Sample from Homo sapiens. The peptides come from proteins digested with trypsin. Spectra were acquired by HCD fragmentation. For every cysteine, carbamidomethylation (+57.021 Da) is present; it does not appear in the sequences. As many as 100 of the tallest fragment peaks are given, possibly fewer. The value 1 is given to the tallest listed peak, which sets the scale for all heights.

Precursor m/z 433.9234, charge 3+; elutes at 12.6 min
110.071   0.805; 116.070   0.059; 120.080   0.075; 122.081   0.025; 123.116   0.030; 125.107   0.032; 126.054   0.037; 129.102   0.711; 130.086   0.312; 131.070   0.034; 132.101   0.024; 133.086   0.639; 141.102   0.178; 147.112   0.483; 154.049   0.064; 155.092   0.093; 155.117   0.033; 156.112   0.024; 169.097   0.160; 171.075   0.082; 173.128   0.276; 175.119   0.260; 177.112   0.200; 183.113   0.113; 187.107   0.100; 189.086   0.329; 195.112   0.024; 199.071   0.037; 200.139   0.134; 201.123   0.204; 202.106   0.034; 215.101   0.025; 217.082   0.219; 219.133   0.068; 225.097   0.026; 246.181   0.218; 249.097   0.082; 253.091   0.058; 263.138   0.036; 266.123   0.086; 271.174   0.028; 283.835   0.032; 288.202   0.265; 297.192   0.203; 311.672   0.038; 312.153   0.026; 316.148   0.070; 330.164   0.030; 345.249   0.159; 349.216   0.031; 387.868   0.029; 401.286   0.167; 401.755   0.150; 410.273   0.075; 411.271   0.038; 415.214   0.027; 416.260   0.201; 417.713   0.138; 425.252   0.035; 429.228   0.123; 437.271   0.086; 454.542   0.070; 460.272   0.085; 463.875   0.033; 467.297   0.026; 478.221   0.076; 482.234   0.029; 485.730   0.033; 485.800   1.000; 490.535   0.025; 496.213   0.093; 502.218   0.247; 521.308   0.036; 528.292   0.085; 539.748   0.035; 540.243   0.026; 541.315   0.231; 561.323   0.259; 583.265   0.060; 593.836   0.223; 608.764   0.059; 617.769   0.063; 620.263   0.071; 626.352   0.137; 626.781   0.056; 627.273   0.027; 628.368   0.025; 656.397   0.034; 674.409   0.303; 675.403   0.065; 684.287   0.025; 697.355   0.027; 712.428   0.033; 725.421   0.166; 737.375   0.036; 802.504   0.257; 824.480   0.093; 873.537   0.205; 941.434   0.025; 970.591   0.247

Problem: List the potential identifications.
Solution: LSEPAKITDVVK [99%]

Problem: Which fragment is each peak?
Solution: 147.112: y1 | 246.181: y2 | 345.249: y3 | 173.128: y3++ | 460.272: y4 | 561.323: y5 | 674.409: y6 | 802.504: y7 | 401.755: y7++ | 873.537: y8 | 437.271: y8++ | 970.591: y9 | 485.800: y9++ | 593.836: y11++ | 201.123: b2 | 330.164: b3 | 626.352: b6 | 129.102: y1-H2O | 130.086: y1-NH3 | 656.397: y6-H2O | 541.315: y10-H2O++ | 183.113: b2-H2O | 312.153: b3-H2O | 297.192: int. PAK | 316.148: int. TDV | 410.273: int. PAKI

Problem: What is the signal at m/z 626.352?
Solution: For m/z 626.352, the assignment is b6: the first 6 residues (LSEPAK), charge 1+.

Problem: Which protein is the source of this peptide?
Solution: Kallikrein-2 (KLK2, P20151), residues 126 to 137.

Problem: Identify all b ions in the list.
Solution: b2, b3 and b6.

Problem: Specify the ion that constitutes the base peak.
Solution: m/z 485.800 represents y9++, namely the last 9 residues (PAKITDVVK), charge 2+.